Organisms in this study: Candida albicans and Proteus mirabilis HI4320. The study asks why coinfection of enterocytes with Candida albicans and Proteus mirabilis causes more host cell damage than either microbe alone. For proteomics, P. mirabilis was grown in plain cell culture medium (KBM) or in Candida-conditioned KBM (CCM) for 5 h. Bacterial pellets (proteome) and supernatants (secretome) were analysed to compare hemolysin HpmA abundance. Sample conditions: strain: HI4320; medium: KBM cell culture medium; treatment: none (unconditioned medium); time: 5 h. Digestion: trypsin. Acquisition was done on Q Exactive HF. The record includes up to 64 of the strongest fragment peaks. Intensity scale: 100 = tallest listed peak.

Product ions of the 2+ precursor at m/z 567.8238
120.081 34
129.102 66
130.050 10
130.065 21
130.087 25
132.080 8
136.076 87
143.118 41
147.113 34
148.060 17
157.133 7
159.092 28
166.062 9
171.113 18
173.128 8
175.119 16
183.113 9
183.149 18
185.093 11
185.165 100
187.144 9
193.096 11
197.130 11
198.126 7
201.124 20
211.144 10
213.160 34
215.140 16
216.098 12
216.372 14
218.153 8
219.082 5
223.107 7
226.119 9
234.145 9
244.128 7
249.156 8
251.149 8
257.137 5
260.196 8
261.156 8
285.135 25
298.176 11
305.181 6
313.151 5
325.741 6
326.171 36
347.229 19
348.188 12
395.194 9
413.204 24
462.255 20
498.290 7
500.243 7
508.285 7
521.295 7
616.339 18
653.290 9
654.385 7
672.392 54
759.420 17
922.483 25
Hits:
  IVYSPLDSLK (0.99)
Mods: none
Theoretical neutral mass: 1133.6332 Da
Precursor mass error: -0.2 ppm
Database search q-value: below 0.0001
Protein match: Hydrogenase maturation factor (hypD, B4F2X5)
Location: 122-131
Neutral mass: 1133.633 Da
Order taken from the database: I1-V2, P5-L6
Peak annotations:
120.081 34 none
129.102 66 y1-18
130.050 10 none
130.065 21 none
130.087 25 y1-17
132.080 8 none
136.076 87 immonium Y
143.118 41 none
147.113 34 y1
148.060 17 none
157.133 7 none
159.092 28 none
166.062 9 none
171.113 18 none
173.128 8 none
175.119 16 none
183.113 9 none
183.149 18 none
185.093 11 none
185.165 100 a2
187.144 9 none
193.096 11 none
197.130 11 none
198.126 7 none
201.124 20 none
211.144 10 none
213.160 34 b2
215.140 16 none
216.098 12 none
216.372 14 none
218.153 8 none
219.082 5 none
223.107 7 none
226.119 9 none
234.145 9 none
244.128 7 none
249.156 8 none
251.149 8 none
257.137 5 none
260.196 8 y2
261.156 8 none
285.135 25 none
298.176 11 internal SPL
305.181 6 none
313.151 5 none
325.741 6 none
326.171 36 internal PLD
347.229 19 y3
348.188 12 none
395.194 9 none
413.204 24 internal SPLD
462.255 20 y4
498.290 7 none
500.243 7 none
508.285 7 none
521.295 7 none
616.339 18 none
653.290 9 none
654.385 7 y6-18
672.392 54 y6
759.420 17 y7
922.483 25 y8